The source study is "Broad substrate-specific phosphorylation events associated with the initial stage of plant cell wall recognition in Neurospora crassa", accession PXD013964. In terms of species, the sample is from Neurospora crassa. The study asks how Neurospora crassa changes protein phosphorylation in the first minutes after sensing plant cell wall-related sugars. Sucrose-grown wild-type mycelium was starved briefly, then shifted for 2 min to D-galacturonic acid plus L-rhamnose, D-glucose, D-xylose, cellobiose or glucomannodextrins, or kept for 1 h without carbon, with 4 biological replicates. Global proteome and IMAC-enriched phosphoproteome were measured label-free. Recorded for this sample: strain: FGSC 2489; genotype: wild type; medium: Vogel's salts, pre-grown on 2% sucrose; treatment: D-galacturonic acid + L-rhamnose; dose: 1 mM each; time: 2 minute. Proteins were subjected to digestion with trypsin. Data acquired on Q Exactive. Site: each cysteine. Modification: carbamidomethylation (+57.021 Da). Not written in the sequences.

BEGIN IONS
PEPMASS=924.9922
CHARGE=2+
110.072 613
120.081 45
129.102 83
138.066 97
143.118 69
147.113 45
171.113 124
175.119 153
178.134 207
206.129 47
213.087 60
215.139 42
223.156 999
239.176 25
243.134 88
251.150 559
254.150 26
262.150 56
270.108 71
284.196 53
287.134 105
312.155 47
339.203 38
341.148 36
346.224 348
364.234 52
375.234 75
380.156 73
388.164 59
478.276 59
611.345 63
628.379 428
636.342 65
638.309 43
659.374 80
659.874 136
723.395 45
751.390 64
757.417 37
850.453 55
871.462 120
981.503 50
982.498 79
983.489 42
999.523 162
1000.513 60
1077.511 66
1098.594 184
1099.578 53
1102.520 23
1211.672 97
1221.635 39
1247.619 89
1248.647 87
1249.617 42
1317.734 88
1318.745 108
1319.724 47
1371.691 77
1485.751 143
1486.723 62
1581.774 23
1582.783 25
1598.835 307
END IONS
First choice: HILNCLVQNEPGVLSR
Certainty: 99%
Mods: only the fixed ones
Chemical formula: C79H133N25O24S
Calculated monoisotopic mass: 1847.9676 Da
Observed mass: 1847.970 Da
Stretches of unproven order: H1-I2, P11-V13
Marked peaks: y1 175.119; y2 262.150; y3 375.234; y6 628.379; y7 757.417; y8 871.462; y9 999.523; y10 1098.594; y11 1211.672; y12 1371.691; y13 1485.751; y14 1598.835; b2 251.150; b3 364.234; b4 478.276; b5 638.309; b6 751.390; b7 850.453; y6-NH3 611.345; y9-H2O 981.503; y9-NH3 982.498; b3-H2O 346.224; a2 223.156; a6 723.395; internal-PGV 254.150; internal-NEP 341.148; internal-LNC 388.164; imm H 110.072